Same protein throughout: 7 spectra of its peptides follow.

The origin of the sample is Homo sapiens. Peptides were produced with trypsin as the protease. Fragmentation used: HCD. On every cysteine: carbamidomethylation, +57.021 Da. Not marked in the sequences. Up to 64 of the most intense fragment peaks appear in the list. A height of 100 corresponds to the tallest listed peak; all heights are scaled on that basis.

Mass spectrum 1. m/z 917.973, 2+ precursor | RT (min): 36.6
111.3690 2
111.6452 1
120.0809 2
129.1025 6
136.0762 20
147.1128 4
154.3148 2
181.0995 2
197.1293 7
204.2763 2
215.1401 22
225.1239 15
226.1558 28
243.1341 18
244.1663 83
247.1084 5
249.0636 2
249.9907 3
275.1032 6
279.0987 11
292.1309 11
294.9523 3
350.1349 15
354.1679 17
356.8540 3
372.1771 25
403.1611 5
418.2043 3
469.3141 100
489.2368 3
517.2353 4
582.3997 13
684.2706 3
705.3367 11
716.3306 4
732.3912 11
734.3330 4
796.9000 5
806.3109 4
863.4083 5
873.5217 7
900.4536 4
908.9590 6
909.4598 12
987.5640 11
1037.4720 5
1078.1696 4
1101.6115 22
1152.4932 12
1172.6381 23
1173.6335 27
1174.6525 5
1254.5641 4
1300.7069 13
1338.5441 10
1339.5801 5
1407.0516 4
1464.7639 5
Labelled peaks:
| m/z | ion |
|---|---|
| 129.1025 | y1-H2O+ |
| 136.0762 | immonium Y |
| 147.1128 | y1+ |
| 215.1401 | a2+ |
| 225.1239 | b2-H2O+ |
| 226.1558 | y2-H2O+ |
| 243.1341 | b2+ |
| 244.1663 | y2+ |
| 292.1309 | YQ internal |
| 354.1679 | b3-H2O+ |
| 372.1771 | b3+ |
| 469.3141 | y4+ |
| 517.2353 | b4-H2O+ |
| 582.3997 | y5+ |
| 716.3306 | b6-H2O+ |
| 732.3912 | y12++ |
| 734.3330 | b6+ |
| 796.9000 | y13++ |
| 873.5217 | y7+ |
| 908.9590 | parent-H2O++ |
| 909.4598 | parent-NH3++ |
| 987.5640 | y8+ |
| 1101.6115 | y9+ |
| 1172.6381 | y10+ |
| 1173.6335 | y10+ 13C |
| 1300.7069 | y11+ |
Leading candidate: ELEYQANNQYIPKPK
Conf.: 99%

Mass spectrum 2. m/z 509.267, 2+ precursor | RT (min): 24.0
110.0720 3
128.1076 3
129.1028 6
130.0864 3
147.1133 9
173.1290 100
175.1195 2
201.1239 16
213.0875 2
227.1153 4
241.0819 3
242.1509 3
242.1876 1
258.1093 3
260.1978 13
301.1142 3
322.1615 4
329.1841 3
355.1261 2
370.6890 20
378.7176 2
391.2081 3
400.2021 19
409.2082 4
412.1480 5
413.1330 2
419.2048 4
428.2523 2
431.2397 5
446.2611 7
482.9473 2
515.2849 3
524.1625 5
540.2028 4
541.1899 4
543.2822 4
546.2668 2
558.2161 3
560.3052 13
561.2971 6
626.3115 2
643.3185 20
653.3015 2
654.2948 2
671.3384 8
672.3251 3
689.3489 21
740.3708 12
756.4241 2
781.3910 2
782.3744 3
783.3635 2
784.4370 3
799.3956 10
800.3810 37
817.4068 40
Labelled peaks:
| m/z | ion |
|---|---|
| 129.1028 | y1-H2O+ |
| 130.0864 | y1-NH3+ |
| 147.1133 | y1+ |
| 173.1290 | a2+ |
| 201.1239 | b2+ |
| 242.1509 | IQ internal |
| 242.1876 | y2-H2O+ |
| 258.1093 | QE internal |
| 260.1978 | y2+ |
| 301.1142 | ENG internal |
| 329.1841 | b3+ |
| 400.2021 | y7-H2O++ |
| 409.2082 | y7++ |
| 428.2523 | y4-H2O+ |
| 446.2611 | y4+ |
| 543.2822 | y5-NH3+ |
| 560.3052 | y5+ |
| 671.3384 | y6-H2O+ |
| 672.3251 | y6-NH3+ |
| 689.3489 | y6+ |
| 799.3956 | y7-H2O+ |
| 800.3810 | y7-NH3+ |
| 817.4068 | y7+ |
Leading candidate: SIQENGELK
Conf.: 99%

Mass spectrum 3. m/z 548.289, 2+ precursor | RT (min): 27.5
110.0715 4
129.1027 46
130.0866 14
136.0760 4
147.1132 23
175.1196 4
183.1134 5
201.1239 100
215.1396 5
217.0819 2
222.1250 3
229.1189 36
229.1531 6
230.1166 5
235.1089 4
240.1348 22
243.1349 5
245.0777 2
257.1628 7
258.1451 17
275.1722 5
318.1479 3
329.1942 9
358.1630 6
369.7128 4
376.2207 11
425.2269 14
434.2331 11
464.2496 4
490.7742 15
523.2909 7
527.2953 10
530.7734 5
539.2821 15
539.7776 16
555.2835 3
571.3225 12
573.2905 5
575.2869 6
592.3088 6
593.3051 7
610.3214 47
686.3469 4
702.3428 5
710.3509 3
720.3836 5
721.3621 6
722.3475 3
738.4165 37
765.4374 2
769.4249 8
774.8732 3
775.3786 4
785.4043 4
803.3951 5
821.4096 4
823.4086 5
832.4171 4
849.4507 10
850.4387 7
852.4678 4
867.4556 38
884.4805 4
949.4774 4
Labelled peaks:
| m/z | ion |
|---|---|
| 129.1027 | y1-H2O+ |
| 130.0866 | y1-NH3+ |
| 147.1132 | y1+ |
| 201.1239 | a2+ |
| 215.1396 | LE-CO internal |
| 229.1189 | b2+ |
| 230.1166 | TQ internal |
| 235.1089 | SF internal |
| 243.1349 | LE internal |
| 257.1628 | y2-H2O+ |
| 258.1451 | y2-NH3+ |
| 275.1722 | y2+ |
| 358.1630 | b3+ |
| 369.7128 | y6++ |
| 376.2207 | y3+ |
| 425.2269 | y7-H2O++ |
| 434.2331 | y7++ |
| 464.2496 | KSFT internal |
| 490.7742 | y8++ |
| 523.2909 | y4+ |
| 539.2821 | parent-H2O++ |
| 539.7776 | parent-NH3++ |
| 555.2835 | b5-H2O+ |
| 573.2905 | b5+ |
| 592.3088 | y5-H2O+ |
| 610.3214 | y5+ |
| 702.3428 | b6-H2O+ |
| 738.4165 | y6+ |
| 803.3951 | b7-H2O+ |
| 821.4096 | b7+ |
| 849.4507 | y7-H2O+ |
| 850.4387 | y7-NH3+ |
| 867.4556 | y7+ |
Leading candidate: DLEKSFTQK
Conf.: 99%

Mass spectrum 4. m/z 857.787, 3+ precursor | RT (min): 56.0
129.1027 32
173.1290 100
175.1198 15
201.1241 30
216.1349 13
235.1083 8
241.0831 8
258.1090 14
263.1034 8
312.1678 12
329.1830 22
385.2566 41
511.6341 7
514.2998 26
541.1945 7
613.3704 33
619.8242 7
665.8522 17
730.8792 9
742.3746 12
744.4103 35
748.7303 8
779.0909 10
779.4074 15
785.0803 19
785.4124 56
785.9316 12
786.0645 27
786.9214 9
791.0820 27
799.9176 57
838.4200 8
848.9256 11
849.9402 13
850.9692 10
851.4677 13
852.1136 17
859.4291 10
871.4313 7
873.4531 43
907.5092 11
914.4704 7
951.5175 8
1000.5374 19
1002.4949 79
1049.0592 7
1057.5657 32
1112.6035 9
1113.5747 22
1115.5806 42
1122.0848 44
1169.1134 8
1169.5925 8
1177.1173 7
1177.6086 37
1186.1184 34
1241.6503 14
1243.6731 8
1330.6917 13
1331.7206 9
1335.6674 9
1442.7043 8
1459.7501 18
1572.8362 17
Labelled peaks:
| m/z | ion |
|---|---|
| 173.1290 | a2+ |
| 175.1198 | y1+ |
| 201.1241 | b2+ |
| 216.1349 | SK internal |
| 258.1090 | QE internal |
| 329.1830 | b3+ |
| 385.2566 | y3+ |
| 514.2998 | y4+ |
| 613.3704 | y5+ |
| 665.8522 | y11++ |
| 744.4103 | y6+ |
| 786.9214 | y13++ |
| 791.0820 | y20+++ |
| 850.9692 | y14++ |
| 851.4677 | y14++ 13C |
| 852.1136 | parent-NH3+++ |
| 873.4531 | y7+ |
| 907.5092 | y15++ |
| 914.4704 | b16++ |
| 1000.5374 | y17++ |
| 1002.4949 | y8+ |
| 1049.0592 | y18-NH3++ |
| 1057.5657 | y18++ |
| 1112.6035 | b10+ |
| 1113.5747 | y19-NH3++ |
| 1115.5806 | y9+ |
| 1122.0848 | y19++ |
| 1177.1173 | y20-H2O++ |
| 1177.6086 | y20-NH3++ |
| 1186.1184 | y20++ |
| 1241.6503 | b11+ |
| 1243.6731 | y10+ |
| 1459.7501 | y12+ |
| 1572.8362 | y13+ |
Leading candidate: SIQENGELKIESKIEEMVEPLR
Conf.: 99%

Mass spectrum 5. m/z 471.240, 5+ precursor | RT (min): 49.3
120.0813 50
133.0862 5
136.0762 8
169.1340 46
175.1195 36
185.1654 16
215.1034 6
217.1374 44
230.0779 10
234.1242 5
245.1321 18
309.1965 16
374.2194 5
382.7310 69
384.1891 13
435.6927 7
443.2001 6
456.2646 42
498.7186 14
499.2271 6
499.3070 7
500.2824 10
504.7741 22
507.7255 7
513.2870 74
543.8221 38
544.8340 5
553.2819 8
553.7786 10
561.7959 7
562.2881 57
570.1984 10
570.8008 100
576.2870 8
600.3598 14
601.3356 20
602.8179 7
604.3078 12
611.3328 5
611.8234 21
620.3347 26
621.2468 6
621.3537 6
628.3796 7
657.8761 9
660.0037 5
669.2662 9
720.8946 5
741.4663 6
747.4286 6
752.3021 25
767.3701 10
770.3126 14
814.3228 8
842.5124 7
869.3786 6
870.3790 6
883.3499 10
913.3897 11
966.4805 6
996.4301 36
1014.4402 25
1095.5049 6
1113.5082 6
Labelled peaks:
| m/z | ion |
|---|---|
| 120.0813 | immonium F |
| 175.1195 | y1+ |
| 215.1034 | VD internal |
| 217.1374 | a2+ |
| 230.0779 | DN internal |
| 245.1321 | b2+ |
| 309.1965 | y5++ |
| 374.2194 | y6-NH3++ |
| 382.7310 | y6++ |
| 456.2646 | y7++ |
| 498.7186 | b9-H2O++ |
| 499.3070 | y4-NH3+ |
| 504.7741 | y8-NH3++ |
| 507.7255 | b9++ |
| 513.2870 | y8++ |
| 561.7959 | y9-H2O++ |
| 562.2881 | y9-NH3++ |
| 570.8008 | y9++ |
| 600.3598 | y5-NH3+ |
| 611.3328 | y10-H2O++ |
| 611.8234 | y10-NH3++ |
| 620.3347 | y10++ |
| 747.4286 | y6-NH3+ |
| 814.3228 | b7+ |
| 913.3897 | b8+ |
| 996.4301 | b9-H2O+ |
| 1014.4402 | b9+ |
| 1095.5049 | b10-H2O+ |
| 1113.5082 | b10+ |
Leading candidate: LMMDGHEVTVVDNFFTGRKR
Conf.: 99%

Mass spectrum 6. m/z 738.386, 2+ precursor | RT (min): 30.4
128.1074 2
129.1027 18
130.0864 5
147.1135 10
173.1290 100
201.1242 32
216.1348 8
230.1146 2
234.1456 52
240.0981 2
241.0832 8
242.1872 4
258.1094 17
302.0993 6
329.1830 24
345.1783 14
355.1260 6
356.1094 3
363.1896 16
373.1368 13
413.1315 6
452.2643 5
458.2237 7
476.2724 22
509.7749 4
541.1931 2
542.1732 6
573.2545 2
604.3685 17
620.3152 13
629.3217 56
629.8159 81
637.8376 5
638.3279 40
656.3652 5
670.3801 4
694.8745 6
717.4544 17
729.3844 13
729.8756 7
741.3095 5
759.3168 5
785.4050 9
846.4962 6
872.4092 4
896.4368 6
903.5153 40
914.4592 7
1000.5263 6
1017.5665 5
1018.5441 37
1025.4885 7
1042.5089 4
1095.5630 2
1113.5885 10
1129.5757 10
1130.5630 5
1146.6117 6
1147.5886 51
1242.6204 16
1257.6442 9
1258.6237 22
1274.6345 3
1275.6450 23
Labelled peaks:
| m/z | ion |
|---|---|
| 129.1027 | y1-H2O+ |
| 130.0864 | y1-NH3+ |
| 147.1135 | y1+ |
| 173.1290 | a2+ |
| 201.1242 | b2+ |
| 216.1348 | y2-H2O+ |
| 230.1146 | QE-CO internal |
| 234.1456 | y2+ |
| 240.0981 | QE-H2O internal |
| 242.1872 | LK internal |
| 258.1094 | QE internal |
| 302.0993 | EN[Deamidated]G internal |
| 329.1830 | b3+ |
| 345.1783 | y3-H2O+ |
| 355.1260 | QEN[Deamidated]-H2O internal |
| 363.1896 | y3+ |
| 373.1368 | QEN[Deamidated] internal |
| 452.2643 | y8++ |
| 458.2237 | b4+ |
| 476.2724 | y4+ |
| 509.7749 | y9++ |
| 573.2545 | b5+ |
| 604.3685 | y5+ |
| 629.3217 | y11-H2O++ |
| 629.8159 | y11-NH3++ |
| 638.3279 | y11++ |
| 694.8745 | y12++ |
| 717.4544 | y6+ |
| 729.3844 | parent-H2O++ |
| 729.8756 | parent-NH3++ |
| 741.3095 | b7-H2O+ |
| 759.3168 | b7+ |
| 846.4962 | y7+ |
| 872.4092 | b8+ |
| 903.5153 | y8+ |
| 1000.5263 | y9-H2O+ |
| 1018.5441 | y9+ |
| 1095.5630 | b10-H2O+ |
| 1113.5885 | b10+ |
| 1129.5757 | y10-H2O+ |
| 1130.5630 | y10-NH3+ |
| 1147.5886 | y10+ |
| 1242.6204 | b11+ |
| 1257.6442 | y11-H2O+ |
| 1258.6237 | y11-NH3+ |
| 1275.6450 | y11+ |
Leading candidate: SIQEN[Deamidated]GELKIESK
Conf.: 99%

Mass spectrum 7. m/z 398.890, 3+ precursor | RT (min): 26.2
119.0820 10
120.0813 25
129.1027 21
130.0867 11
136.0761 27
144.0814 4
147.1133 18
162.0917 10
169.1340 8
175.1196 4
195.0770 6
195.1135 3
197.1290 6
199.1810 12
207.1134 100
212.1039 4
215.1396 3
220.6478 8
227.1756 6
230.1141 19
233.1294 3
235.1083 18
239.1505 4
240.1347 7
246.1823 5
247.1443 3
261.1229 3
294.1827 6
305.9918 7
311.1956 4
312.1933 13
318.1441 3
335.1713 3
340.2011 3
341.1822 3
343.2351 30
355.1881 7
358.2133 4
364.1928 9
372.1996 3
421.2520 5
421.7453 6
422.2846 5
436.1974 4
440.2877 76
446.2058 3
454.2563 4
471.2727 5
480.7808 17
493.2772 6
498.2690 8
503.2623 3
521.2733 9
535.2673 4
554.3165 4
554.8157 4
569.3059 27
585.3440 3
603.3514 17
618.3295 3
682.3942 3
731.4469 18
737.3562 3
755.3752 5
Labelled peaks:
| m/z | ion |
|---|---|
| 120.0813 | immonium F |
| 129.1027 | y1-H2O+ |
| 130.0867 | y1-NH3+ |
| 136.0761 | immonium Y |
| 147.1133 | y1+ |
| 169.1340 | PV-CO internal |
| 195.1135 | PP internal |
| 197.1290 | PV internal |
| 207.1134 | a2+ |
| 212.1039 | TQ-H2O internal |
| 220.6478 | y4++ |
| 230.1141 | TQ internal |
| 233.1294 | YP-CO internal |
| 235.1083 | b2+ |
| 246.1823 | y2+ |
| 261.1229 | YP internal |
| 294.1827 | PPV internal |
| 318.1441 | b3-H2O+ |
| 343.2351 | y3+ |
| 421.7453 | y7-NH3++ |
| 440.2877 | y4+ |
| 446.2058 | b4-H2O+ |
| 480.7808 | y8++ |
| 521.2733 | TQKY internal |
| 554.3165 | y9++ |
| 554.8157 | y9++ 13C |
| 603.3514 | y5+ |
| 731.4469 | y6+ |
| 755.3752 | b6+ |
Leading candidate: SFTQKYPPVK
Conf.: 99%

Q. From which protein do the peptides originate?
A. UDP-glucuronic acid decarboxylase 1 (UXS1, Q8NBZ7).

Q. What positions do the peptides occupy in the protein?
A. SIQENGELK (42-50), SIQENGELKIESK (42-54), SIQENGELKIESKIEEMVEPLR (42-63), DLEKSFTQK (68-76), SFTQKYPPVK (72-81), LMMDGHEVTVVDNFFTGRKR (108-127), ELEYQANNQYIPKPK (394-408).

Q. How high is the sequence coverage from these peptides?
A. covered=71; length=420 residues; coverage=17%